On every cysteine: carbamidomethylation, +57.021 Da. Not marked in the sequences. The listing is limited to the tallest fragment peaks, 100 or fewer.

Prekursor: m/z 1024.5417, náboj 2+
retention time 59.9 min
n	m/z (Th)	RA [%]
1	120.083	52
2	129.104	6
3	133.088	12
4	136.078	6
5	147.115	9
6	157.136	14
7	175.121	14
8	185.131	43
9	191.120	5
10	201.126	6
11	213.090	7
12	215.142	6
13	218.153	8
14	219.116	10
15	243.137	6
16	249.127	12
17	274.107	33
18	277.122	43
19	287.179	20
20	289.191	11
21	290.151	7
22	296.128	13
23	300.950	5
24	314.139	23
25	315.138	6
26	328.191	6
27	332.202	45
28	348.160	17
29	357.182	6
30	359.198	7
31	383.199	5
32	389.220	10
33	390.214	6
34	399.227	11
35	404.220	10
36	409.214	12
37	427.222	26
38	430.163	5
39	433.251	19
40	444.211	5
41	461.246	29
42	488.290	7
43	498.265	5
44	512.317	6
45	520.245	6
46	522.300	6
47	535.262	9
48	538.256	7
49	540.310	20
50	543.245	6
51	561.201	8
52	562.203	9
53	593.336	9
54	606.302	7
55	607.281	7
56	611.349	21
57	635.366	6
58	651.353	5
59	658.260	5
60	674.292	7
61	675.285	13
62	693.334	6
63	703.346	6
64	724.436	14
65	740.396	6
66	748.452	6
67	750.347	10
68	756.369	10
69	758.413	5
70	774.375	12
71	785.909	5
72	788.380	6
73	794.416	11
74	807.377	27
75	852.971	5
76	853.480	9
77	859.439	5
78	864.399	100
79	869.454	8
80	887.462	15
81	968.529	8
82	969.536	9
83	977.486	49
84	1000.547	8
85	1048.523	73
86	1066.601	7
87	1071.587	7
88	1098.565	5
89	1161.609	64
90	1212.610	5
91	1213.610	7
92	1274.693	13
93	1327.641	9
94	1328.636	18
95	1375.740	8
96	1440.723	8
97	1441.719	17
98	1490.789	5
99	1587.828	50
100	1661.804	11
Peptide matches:
1) IAFEPDTIIALGGGSAMDAAK (0.99)
Modified residues: none
Chemical formula: C90H146N22O30S
Monoisotopic mass: 2047.0296 Da
Error: +19.2 ppm
Intensity explained: 66%
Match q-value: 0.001
Measured neutral mass: 2047.069 Da
Peptide ends: one end was not made by the enzyme
Fragment annotation: 147.12 y1 +K, 218.15 y2 +A, 289.19 y3 +A, 404.22 y4 +D, 535.26 y5 +M, 606.30 y6 +A, 693.33 y7 +S, 807.38 y9 +GG, 864.40 y10 +G, 977.49 y11 +L, 1048.52 y12 +A, 1161.61 y13 +I, 1274.69 y14 +I, 1375.74 y15 +T, 1587.83 y17 +PD, 794.42 y17^2+, 185.13 b2 +IA, 332.20 b3 +F, 461.25 b4 +E, 774.38 b7 +PDT, 887.46 b8 +I, 1000.55 b9 +I, 1071.59 b10 +A, 129.10 y1-H2O, 201.13 y2-NH3, 785.91 y17-NH3^2+, 756.37 b7-H2O, 869.45 b8-H2O, 157.14 a2, 433.25 a4, 191.12 int. AF-CO, 213.09 int. PD, 215.14 int. TI, 219.12 int. AF, 249.13 int. FE-CO, 277.12 int. FE, 296.13 int. PDT-H2O, 314.14 int. PDT, 348.16 int. AFE, 427.22 int. PDTI, 540.31 int. PDTII, 611.35 int. PDTIIA, 120.08 immonium F

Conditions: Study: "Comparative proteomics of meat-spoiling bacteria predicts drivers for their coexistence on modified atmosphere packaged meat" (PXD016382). The proteins underwent trypsin digestion. Instrument = Q Exactive HF-X; fragmentation = HCD.